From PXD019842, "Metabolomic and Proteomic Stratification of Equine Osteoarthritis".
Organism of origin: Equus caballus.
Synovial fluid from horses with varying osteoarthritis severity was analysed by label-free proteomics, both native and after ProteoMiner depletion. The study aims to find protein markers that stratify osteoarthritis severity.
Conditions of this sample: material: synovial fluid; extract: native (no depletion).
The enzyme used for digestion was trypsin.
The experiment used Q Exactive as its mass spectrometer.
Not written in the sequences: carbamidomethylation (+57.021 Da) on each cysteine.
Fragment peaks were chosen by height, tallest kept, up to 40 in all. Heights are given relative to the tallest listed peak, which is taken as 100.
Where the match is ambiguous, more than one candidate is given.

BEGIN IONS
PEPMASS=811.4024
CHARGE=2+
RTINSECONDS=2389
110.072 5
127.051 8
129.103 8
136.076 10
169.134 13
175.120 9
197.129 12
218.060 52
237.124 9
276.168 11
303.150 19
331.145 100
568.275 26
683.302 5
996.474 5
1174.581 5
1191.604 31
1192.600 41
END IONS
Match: CGLVPVLAEN[Deamidated]YETR, probability 99%
PTMs: deamidation on N10
Theoretical neutral mass: 1620.7818 Da
Precursor error: +5.2 ppm
Protein's organism: Equus caballus
Order taken from the database: C1-G2, P5-V6, L7-E9, Y11-E12
Fragment matches: 175.120 -> y1+ +R | 276.168 -> y2+ +T | 568.275 -> y4+ +YE | 683.302 -> y5+ +N[Deamidated] | 996.474 -> y8+ +LAE | 1192.600 -> y10+ +PV | 218.060 -> b2+ +CG | 331.145 -> b3+ +L | 1174.581 -> y10-H2O+ | 303.150 -> a3+ | 169.134 -> int VP-CO | 197.129 -> int VP | 136.076 -> imm(Y)